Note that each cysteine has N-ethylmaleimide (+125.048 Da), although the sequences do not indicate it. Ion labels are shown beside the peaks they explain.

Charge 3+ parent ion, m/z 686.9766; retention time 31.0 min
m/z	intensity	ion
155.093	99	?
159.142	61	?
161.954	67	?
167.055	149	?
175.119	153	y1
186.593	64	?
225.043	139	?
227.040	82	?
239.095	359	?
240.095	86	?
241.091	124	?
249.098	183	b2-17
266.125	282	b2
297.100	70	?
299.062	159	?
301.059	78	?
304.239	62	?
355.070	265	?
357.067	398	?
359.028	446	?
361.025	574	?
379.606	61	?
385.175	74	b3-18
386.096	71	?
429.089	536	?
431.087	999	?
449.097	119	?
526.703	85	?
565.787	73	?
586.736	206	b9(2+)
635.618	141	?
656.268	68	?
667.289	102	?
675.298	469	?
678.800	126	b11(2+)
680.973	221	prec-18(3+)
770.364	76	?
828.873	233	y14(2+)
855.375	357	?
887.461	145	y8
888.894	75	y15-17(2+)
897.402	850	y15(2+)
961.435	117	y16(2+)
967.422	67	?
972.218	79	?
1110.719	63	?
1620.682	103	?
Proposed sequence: HQHMHDRDDLAAEQAER
Match confidence: 0.90
Formula: C82H127N31O30S
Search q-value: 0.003
From protein: FACT complex subunit spt16 (dre4, Q8IRG6)
Residues: 760-776
Organism: Drosophila melanogaster
Neutral mass: 2057.908 Da
Order taken from the database: M4-D9, L10-A11, A12-E16

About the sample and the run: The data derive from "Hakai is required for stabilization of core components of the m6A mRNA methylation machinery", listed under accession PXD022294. This one is from Drosophila melanogaster. Recorded for this sample: strain: S2R+; material: cells; genotype: control knockdown (lacZ dsRNA). Enzyme: trypsin. Acquisition: HCD on Q Exactive Plus.